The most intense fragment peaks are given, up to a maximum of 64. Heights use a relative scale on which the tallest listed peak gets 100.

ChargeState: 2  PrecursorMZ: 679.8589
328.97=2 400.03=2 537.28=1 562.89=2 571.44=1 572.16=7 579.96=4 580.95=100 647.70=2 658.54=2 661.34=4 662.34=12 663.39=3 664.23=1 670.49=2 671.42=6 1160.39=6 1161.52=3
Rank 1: none found

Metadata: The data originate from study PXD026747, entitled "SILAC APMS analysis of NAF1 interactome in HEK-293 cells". Organism: Homo sapiens. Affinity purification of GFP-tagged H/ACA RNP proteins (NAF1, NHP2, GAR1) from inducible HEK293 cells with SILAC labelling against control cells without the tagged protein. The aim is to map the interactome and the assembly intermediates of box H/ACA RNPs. Experimental condition: strain: Flp-In T-REx 293; material: cells; time: 3 h induction. Proteins were cut into peptides with trypsin. Mass spectrometer used: LTQ Orbitrap Elite. Fragments were measured at unit resolution, so match them within 0.5 m/z.